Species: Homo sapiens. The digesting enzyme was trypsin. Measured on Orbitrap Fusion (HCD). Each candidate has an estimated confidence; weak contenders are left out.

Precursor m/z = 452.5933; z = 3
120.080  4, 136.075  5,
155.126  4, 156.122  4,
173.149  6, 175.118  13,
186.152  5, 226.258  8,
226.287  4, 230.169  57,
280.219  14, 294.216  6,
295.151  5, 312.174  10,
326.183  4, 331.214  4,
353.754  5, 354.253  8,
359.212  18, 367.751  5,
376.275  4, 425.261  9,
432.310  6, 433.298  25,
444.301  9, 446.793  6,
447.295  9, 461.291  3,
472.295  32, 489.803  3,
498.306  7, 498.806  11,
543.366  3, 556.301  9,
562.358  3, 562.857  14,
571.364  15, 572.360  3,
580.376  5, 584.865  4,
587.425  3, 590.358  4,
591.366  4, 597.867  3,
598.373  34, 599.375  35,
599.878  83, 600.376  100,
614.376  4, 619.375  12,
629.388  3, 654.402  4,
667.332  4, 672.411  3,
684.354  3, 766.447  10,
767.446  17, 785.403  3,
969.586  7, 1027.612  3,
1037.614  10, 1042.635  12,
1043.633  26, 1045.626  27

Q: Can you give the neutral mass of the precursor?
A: 1354.758 Da, calculated as (m/z − 1.00728) × 3.

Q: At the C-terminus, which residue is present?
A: R (arginine).

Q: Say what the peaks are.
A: 175.118 (y1) | 312.174 (y2) | 425.261 (y3) | 556.301 (y4) | 684.354 (y5) | 785.403 (y6) | 359.212 (b1) | 472.295 (b2) | 571.364 (b3) | 672.411 (b4) | 295.151 (y2-17) | 667.332 (y5-17) | 654.402 (b4-18) | 331.214 (a1) | 444.301 (a2) | 543.366 (a3) | 230.169 (whole tag)

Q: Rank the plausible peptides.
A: (tmt)-ELVTQMIHR 99%

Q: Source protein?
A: Phosphoinositide 3-kinase regulatory subunit 4 (PIK3R4, Q99570), residues 288 to 296.

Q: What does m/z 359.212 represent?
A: m/z 359.212 = b1; the first residue (E), charge 1+.